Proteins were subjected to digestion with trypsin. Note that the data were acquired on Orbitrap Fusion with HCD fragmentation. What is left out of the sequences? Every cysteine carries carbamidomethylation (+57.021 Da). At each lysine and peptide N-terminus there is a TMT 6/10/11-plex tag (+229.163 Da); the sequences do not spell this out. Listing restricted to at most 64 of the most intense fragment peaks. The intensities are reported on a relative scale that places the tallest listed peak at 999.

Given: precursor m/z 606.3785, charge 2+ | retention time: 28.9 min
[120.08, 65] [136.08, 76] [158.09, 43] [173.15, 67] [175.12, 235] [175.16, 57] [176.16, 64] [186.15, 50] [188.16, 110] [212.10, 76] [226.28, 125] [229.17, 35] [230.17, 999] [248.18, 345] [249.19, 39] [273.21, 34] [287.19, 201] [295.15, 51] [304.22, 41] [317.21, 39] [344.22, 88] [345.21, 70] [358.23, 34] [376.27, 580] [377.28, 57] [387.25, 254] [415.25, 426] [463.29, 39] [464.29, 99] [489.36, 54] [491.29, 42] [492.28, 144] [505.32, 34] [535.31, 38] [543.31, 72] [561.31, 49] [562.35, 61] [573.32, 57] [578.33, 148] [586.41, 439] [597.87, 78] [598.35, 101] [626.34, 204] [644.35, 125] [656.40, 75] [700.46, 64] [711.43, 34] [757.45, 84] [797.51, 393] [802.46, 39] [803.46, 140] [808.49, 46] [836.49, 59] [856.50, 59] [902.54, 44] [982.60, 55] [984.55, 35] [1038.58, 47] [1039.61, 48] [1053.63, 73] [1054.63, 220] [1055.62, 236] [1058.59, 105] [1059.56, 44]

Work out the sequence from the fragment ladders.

In neutral form, the 2+ precursor at m/z 606.3785 has a mass of 1210.742 Da.

For the y series, read from the C-terminus and start from water plus a proton (19.018):
y1 376.27: +357.25 = K(+229.16)
y2 489.36: +113.09 = L/I
y3 586.41: +97.05 = P
y5 797.51: +211.10 = tentatively N + P, order unknown
Delta mass, final y ion to intact peptide (MH+): 414.24 = tentatively A + N, or G + Q, after taking off the terminal +229.16, order unknown

b-ion ladder, read starting at the N-terminus, from a single proton (1.007):
b1 287.19: +286.18 = G with the terminal +229.16
b2 415.25: +128.06 = Q
b4 626.34: +211.09 = tentatively N + P, order unknown
b6 836.49: +210.15 = tentatively L/I + P, order unknown
The gap from the last b ion to the whole peptide (MH+, less water) is 357.25, which corresponds to K(+229.16)

These steps get as far as GQ<211.09>PLK, leaving the gaps open. Each L may be isoleucine.

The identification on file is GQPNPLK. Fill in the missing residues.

PN weighs 211.096, for the gap of 211.09.
The whole peptide comes to 1210.744 Da, against 1210.742 measured.

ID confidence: very strong
Matched peaks: 230.17 (tag ion), 287.19 (b1), 376.27 (y1), 387.25 (a2), 415.25 (b2), 463.29 (y6^2), 489.36 (y2), 586.41 (y3), 597.87 (precursor-NH3^2), 626.34 (b4), 797.51 (y5), 808.49 (a6), 836.49 (b6)